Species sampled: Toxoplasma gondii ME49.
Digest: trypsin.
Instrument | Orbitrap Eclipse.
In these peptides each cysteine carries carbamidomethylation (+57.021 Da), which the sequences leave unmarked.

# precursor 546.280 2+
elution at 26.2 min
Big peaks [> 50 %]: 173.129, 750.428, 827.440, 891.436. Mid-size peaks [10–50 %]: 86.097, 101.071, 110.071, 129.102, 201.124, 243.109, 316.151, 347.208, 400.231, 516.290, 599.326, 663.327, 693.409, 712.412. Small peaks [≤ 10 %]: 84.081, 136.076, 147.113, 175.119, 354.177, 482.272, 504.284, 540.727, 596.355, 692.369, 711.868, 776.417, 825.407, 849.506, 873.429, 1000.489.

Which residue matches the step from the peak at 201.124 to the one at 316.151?
The match is aspartate (D): gap 115.027, residue mass 115.027.

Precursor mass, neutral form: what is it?
1090.545 Da, obtained as 2 × (m/z − 1.00728).

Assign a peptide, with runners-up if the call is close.
* TVDLM(+15.99)GQGVR, probability 0.99

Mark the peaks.
- a2, 173.129
- y8, 891.436
- y8-CH4SO, 827.440
- b2, 201.124
- y5, 516.290
- y6, 663.327
- b3, 316.151
- imm Q, 101.071
- imm L/I, 86.097
- y7-CH4SO, 712.412
- y6-CH4SO, 599.326
- y7, 776.417
- y1, 175.119
- y8-H2O, 873.429
Apparently also in the isolation window: GGQVGPPVPAGR, 2+, precursor 546.30. Ions: b3 243.109, y4 400.231, y6 596.355, y7 693.409, y8 750.428